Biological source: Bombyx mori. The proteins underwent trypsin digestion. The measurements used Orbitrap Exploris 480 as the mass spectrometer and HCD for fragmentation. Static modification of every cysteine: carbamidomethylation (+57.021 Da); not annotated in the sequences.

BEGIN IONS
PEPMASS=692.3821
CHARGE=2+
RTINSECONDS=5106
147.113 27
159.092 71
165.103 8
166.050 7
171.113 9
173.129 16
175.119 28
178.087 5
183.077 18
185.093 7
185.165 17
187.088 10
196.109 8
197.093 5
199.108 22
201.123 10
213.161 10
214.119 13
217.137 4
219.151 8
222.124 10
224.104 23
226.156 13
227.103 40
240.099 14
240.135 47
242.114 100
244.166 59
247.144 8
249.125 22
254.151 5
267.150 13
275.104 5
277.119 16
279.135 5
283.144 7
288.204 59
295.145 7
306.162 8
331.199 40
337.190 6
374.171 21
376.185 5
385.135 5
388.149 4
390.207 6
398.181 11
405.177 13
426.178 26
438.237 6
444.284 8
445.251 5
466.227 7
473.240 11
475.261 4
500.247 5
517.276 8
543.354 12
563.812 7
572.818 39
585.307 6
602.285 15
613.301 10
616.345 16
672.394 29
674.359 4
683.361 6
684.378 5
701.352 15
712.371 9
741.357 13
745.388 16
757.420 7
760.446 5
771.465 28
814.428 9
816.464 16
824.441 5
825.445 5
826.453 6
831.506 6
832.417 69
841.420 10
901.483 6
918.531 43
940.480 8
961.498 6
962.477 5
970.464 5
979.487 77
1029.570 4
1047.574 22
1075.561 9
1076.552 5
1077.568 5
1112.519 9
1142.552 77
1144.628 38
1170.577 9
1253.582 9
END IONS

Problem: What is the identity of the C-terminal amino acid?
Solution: Lysine, i.e. K.

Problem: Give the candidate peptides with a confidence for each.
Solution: [Gln->pyro-Glu]-QKPEFVEVISPK (99%)

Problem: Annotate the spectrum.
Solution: 147.113 (y1), 222.124 (b2-H2O), 226.156 (y2-H2O), 240.135 (b2), 244.166 (y2), 331.199 (y3), 337.190 (b3), 374.171 (internal PEF), 376.185 (internal EFV), 438.237 (a4), 444.284 (y4), 466.227 (b4), 473.240 (internal PEFV), 475.261 (internal FVEV), 543.354 (y5), 563.812 (y10-H2O++), 572.818 (y10++), 585.307 (a5), 602.285 (internal PEFVE), 613.301 (b5), 672.394 (y6), 684.378 (a6), 701.352 (internal PEFVEV), 712.371 (b6), 771.465 (y7), 841.420 (b7), 918.531 (y8), 940.480 (b8), 1029.570 (y9-H2O), 1047.574 (y9), 1144.628 (y10)

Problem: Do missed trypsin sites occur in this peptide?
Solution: No site was missed.

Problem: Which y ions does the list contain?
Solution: y1, y2, y3, y4, y5, y6, y7, y8, y9 and y10.

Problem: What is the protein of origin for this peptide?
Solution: Spectrin beta chain (A0A8R2R021), residues 1343 to 1354 (not unique: other genes encoding it, 10).